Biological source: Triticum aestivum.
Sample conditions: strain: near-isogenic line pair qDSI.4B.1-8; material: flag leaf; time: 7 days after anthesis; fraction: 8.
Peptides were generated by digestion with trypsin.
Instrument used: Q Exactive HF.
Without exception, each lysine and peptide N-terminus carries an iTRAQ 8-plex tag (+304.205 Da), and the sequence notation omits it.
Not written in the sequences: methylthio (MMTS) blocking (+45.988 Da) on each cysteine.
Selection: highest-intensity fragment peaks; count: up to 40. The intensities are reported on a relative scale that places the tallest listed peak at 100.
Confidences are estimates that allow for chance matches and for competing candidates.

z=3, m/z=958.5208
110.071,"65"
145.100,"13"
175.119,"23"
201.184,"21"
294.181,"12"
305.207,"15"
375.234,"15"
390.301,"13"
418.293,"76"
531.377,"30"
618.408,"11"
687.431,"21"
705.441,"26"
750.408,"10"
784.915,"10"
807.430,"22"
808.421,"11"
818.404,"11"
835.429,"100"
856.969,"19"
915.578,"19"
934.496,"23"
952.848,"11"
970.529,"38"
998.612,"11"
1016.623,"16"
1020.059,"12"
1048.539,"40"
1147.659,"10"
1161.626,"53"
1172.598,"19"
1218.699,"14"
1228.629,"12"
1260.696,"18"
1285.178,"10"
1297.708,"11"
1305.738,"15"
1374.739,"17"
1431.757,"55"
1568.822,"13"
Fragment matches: 110.071 is Imm-H | 175.119 is y1 | 375.234 is y3 | 390.301 is a1 | 418.293 is b1 | 531.377 is b2 | 618.408 is b3 | 687.431 is b4-H2O | 705.441 is b4 | 750.408 is b12^2 | 784.915 is y14^2 | 807.430 is b13^2 | 818.404 is y7-NH3 | 835.429 is y7 | 856.969 is b14^2 | 915.578 is b6 | 934.496 is y8 | 952.848 is prec-NH3^3 | 970.529 is b16^2 | 998.612 is b7-H2O | 1016.623 is b7 | 1020.059 is b17^2 | 1048.539 is y9 | 1147.659 is b8 | 1161.626 is y10 | 1218.699 is b9 | 1228.629 is y23^2 | 1260.696 is y11 | 1305.738 is b10 | 1374.739 is y12 | 1431.757 is y13 | 1568.822 is y14
First choice: IISSPLTMASHGNVLNVPAYETVR
Est. probability: 0.90
Also possible: IISSPLTMASHGNVINVPAYETVR [0.05]
Mods: only the fixed ones; Matched intensity: 88%; Bond coverage: 18 of 23; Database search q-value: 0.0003